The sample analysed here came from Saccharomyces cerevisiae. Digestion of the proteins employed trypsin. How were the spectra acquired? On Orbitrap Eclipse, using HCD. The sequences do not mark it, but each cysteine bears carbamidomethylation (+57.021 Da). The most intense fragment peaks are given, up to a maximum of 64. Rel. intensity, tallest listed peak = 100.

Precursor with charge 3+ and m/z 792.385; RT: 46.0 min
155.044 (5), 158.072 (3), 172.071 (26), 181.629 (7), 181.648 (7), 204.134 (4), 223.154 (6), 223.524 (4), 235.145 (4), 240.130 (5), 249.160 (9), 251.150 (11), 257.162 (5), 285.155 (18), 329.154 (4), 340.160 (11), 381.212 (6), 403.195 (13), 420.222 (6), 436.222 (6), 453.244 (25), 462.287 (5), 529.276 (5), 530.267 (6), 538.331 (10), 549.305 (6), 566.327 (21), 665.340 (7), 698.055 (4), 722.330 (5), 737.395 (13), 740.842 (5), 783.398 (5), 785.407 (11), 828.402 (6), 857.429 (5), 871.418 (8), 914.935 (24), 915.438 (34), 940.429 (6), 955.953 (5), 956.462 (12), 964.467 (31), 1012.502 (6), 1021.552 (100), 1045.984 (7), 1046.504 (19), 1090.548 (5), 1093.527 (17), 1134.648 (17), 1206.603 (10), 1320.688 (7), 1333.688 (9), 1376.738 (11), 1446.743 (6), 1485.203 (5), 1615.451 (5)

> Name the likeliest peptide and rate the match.
1. GNLYVSGDSYILHQYHFAYK (very strong, 99%)

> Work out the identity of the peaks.
155.04  b(2)-NH3
172.07  b(2)
257.16  a(3)
285.16  b(3)
381.21  y(3)
529.28  b(5)-H2O
665.34  y(5)
828.40  y(6)
871.42  y(14)++
914.94  y(15)++
915.44  b(16)-H2O++
955.95  y(16)-NH3++
956.46  y(7)
964.47  y(16)++
1093.53  y(8)
1206.60  y(9)

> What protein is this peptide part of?
ATP-dependent permease PDR12 (PDR12, Q02785), residues 740 to 759.